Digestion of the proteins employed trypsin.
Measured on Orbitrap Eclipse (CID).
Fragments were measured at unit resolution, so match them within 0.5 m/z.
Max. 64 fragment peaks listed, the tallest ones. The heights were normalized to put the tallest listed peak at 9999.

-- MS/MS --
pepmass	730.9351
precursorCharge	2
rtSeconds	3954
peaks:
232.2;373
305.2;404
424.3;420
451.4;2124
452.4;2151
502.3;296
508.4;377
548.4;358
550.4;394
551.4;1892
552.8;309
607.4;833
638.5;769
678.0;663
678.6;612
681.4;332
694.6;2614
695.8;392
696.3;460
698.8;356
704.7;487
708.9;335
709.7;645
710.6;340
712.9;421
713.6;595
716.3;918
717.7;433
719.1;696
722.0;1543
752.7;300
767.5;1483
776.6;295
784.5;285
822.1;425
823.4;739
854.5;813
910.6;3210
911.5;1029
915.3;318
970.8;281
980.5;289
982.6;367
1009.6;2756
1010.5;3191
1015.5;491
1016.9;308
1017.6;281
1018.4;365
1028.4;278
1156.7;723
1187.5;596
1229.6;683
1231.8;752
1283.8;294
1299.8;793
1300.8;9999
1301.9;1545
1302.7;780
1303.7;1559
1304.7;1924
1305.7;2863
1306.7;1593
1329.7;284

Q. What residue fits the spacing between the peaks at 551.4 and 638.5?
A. The residue mass of serine (S) is 87.0, which matches the gap of 87.1.

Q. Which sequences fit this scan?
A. [TMTpro]-FVSESGVK[TMTpro]
Confidence: confident, 99%
Runners-up: none in contention

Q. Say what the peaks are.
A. [(424.3, "a1"), (451.4, "y1"), (452.4, "b1"), (550.4, "y2"), (551.4, "b2"), (607.4, "y3"), (638.5, "b3"), (694.6, "y4"), (695.8, "y4+i"), (722.0, "parent-H2O^2"), (767.5, "b4"), (854.5, "b5"), (910.6, "y6"), (982.6, "a7"), (1009.6, "y7"), (1010.5, "b7")]